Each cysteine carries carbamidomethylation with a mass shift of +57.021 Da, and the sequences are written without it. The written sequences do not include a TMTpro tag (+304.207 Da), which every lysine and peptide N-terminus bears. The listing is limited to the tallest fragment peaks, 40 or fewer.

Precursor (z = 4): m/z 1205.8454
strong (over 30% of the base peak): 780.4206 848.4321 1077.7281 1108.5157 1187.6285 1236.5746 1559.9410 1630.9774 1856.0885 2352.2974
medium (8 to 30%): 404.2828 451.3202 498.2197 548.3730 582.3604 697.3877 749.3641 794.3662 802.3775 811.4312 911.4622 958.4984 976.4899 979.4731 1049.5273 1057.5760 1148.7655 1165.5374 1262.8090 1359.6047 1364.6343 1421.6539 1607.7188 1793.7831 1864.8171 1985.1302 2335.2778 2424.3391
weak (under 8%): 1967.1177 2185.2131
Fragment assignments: {"y(1) +K": 451.3202, "y(2) +P": 548.3730, "y(4) +PK": 1077.7281, "y(5) +A": 1148.7655, "y(6) +N": 1262.8090, "y(9) +PAE": 1559.9410, "y(10) +A": 1630.9774, "y(12) +PQ": 1856.0885, "y(13) +E": 1985.1302, "y(15) +AE": 2185.2131, "y(18) +APA": 2424.3391, "b(4)": 749.3641, "b(5) +V": 848.4321, "b(6) +M": 979.4731, "b(7) +E": 1108.5157, "b(8) +G": 1165.5374, "b(9) +A": 1236.5746, "b(10) +Q": 1364.6343, "b(11) +G": 1421.6539, "b(13) +GE": 1607.7188, "b(15) +DA": 1793.7831, "b(16) +A": 1864.8171, "y(13)-H2O": 1967.1177, "y(17)-H2O": 2335.2778, "internal PAAEE": 498.2197}
Matches:
  AEDEVMEGAQGGEDAATGDSATAPAAEEPQAPAENAPKPK [near certain, 99%]
Modified residues: only the fixed ones
Formula: C184[13C]21H326N48[15N]6O76S
Monoisotopic mass: 4819.3552 Da
Precursor error: -0.6 ppm
Share of listed intensity explained: 66%
Observed mass: 4819.352 Da
Order taken from the database: A1-E4, G12-E13, D14-A15, T17-T22, A23-A25, A26-E27, P29-Q30, P32-E34, P37-K38

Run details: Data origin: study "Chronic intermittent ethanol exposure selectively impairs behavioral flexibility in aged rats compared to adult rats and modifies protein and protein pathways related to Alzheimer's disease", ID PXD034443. The sample under study is from Rattus norvegicus. Sample details: material: hippocampus; time: young adult (8 weeks old at start); tmt mix: ethanol gavage and water gavage rats; fraction: 10. The digest was prepared with trypsin. Tandem mass spectra were obtained on Q Exactive HF.